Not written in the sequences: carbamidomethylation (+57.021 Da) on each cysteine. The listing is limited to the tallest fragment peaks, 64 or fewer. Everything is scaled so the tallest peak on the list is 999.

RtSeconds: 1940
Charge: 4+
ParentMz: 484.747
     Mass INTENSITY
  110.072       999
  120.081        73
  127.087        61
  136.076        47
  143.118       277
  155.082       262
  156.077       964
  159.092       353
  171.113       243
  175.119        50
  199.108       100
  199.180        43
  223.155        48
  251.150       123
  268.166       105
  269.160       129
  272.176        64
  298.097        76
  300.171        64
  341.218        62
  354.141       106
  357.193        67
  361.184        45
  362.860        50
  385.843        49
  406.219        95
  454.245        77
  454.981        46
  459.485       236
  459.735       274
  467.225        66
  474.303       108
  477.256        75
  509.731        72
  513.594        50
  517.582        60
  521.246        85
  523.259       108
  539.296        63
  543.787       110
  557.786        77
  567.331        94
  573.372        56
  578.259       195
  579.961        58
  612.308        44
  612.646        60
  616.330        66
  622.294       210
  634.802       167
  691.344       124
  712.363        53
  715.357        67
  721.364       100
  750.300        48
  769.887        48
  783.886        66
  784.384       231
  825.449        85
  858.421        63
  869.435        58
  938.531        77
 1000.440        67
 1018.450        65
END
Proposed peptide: TPGIWLLHCHVTDHIH - 0.99
Theoretical neutral mass: 1934.9574 Da
Bonds covered: 14 of 15
From protein: Ceruloplasmin (CP, P00450)
Location: 1032-1047
Protein's organism: Homo sapiens
Neutral mass: 1934.959 Da
Fragment matches: 110.07: H immonium, 127.09: internal-PG-CO, 136.08: y3³⁺, 155.08: internal-PG, 156.08: y1, 159.09: W immonium, 171.11: a2, 199.11: b2, 251.15: y2-H2O, 268.17: internal-PGI, 269.16: y2, 272.18: internal-IW-CO, 298.10: internal-HC, 300.17: internal-IW, 354.14: internal-TDH, 357.19: internal-GIW, 361.18: y6²⁺, 385.84: y9³⁺, 406.22: y3, 454.25: internal-PGIW, 459.49: y15⁴⁺, 459.74: y15⁴⁺+i, 467.23: internal-TDHI, 509.73: y8²⁺, 521.25: y4, 523.26: y12³⁺, 567.33: internal-PGIWL, 578.26: y9²⁺, 579.96: y14³⁺, 612.31: y15³⁺, 612.65: y15³⁺+i, 622.29: y5, 634.80: y10²⁺, 691.34: y11²⁺, 721.36: y6, 784.38: y12²⁺, 858.42: y7, 869.44: y14²⁺, 1000.44: y8-H2O, 1018.45: y8

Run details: Origin (species): Homo sapiens. Sample details: material: blood plasma. MS2 fragmentation method: HCD.